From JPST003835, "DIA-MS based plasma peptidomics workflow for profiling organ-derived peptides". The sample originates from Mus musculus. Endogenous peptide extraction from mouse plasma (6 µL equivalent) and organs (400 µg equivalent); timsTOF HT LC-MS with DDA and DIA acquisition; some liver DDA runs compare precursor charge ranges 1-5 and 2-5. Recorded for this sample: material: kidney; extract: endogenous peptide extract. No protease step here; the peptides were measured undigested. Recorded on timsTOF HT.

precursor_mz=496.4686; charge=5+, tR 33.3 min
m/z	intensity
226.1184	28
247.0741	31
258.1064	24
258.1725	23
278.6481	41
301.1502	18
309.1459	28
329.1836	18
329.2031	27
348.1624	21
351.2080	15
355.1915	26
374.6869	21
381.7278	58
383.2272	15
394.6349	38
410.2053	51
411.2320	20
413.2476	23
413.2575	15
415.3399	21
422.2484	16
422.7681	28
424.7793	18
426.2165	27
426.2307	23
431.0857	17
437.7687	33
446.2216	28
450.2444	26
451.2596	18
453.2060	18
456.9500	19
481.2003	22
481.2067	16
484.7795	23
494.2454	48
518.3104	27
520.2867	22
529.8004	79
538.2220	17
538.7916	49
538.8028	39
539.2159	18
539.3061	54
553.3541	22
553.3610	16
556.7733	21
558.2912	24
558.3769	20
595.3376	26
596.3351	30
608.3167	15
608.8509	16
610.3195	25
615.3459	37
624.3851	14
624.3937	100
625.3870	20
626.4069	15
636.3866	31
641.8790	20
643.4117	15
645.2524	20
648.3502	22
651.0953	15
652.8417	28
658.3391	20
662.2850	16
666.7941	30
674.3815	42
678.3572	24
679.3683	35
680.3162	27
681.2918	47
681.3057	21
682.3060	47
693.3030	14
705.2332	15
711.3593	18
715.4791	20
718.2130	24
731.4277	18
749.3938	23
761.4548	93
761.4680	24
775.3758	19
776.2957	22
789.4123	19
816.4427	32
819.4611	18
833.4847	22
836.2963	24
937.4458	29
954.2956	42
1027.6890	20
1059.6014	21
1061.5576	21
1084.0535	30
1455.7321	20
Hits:
- AAGHLDDLPGALSALSDLHAHKLR | 0.90
PTMs: none
Molecular formula: C108H176N34O33
Monoisotopic mass: 2477.3139 Da
Precursor mass error: -2.9 ppm
Share of listed intensity explained: 19%
Bonds covered: 8 of 23
Residues whose order the peaks leave open: A1-L5, D6-L12, S13-A14, S16-D17, H21-R24
Assignments: y4 (553.3541); y5 (624.3937); y6 (761.4548); y7²⁺ (437.7687); y9²⁺ (538.8028); y10²⁺ (595.3376); y12²⁺ (674.3815); b5 (450.2444); y9-H2O²⁺ (529.8004); b7-H2O (662.2850); b8-H2O (775.3758); a5 (422.2484)